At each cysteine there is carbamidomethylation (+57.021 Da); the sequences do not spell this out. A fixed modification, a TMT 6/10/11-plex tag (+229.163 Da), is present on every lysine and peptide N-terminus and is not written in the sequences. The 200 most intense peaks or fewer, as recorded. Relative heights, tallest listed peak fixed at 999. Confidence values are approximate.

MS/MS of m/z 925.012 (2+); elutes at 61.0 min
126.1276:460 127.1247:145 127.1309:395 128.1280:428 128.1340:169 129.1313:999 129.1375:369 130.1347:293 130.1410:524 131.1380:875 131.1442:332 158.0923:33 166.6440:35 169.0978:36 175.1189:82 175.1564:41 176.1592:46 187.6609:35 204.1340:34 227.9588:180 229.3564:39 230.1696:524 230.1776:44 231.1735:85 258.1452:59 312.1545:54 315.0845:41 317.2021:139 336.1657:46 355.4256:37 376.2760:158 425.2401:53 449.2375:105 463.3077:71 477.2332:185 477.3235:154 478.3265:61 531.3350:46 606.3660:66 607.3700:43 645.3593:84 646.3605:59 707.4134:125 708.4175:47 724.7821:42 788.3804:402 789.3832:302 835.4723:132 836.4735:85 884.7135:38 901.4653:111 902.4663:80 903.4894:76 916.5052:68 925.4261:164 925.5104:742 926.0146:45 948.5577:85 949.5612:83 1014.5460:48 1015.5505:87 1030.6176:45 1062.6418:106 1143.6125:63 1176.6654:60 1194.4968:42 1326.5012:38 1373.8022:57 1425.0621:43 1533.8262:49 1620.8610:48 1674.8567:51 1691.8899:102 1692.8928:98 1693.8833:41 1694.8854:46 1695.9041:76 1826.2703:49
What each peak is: y1 +K 376.2760 | y2 +T 477.3235 | y3 +E 606.3660 | y4 +T 707.4134 | y5 +Q 835.4723 | y6 +I 948.5577 | y8 +DI 1176.6654 | b1 +S 317.2021 | b2 +C 477.2332 | b5 +PVD 788.3804 | b6 +I 901.4653 | b7 +I 1014.5460 | a2 449.2375 | parent-NH3^2+ 916.5052 | int PVD 312.1545 | int PVDI 425.2401 | tag ion 230.1696 | reporter 126.1276 | reporter 127.1247 | reporter 127.1309 | reporter 128.1280 | reporter 128.1340 | reporter 129.1313 | reporter 129.1375 | reporter 130.1347 | reporter 130.1410 | reporter 131.1380 | reporter 131.1442 | tag ion iso1 231.1735 | y2 iso1 478.3265 | y3 iso1 607.3700 | y4 iso1 708.4175 | b5 iso1 789.3832 | y5 iso1 836.4735 | b6 iso1 902.4663 | y6 iso1 949.5612
Assignment: SCPVDIIQTETK
Match confidence: near certain
Calculated monoisotopic mass: 1848.0068 Da
Share of listed intensity explained: 72%
Bond coverage: 10 of 11
Protein's organism: Drosophila melanogaster
Precursor neutral mass: 1848.009 Da
Specificity: one end was not made by the enzyme
Stretches of unproven order: P3-V4

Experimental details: The sample under study is from Drosophila melanogaster. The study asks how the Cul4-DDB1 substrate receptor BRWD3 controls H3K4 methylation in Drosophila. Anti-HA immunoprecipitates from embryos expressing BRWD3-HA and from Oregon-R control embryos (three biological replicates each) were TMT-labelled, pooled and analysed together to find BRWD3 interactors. Digested with trypsin. Fragmentation was carried out by HCD, with Orbitrap Fusion as the instrument.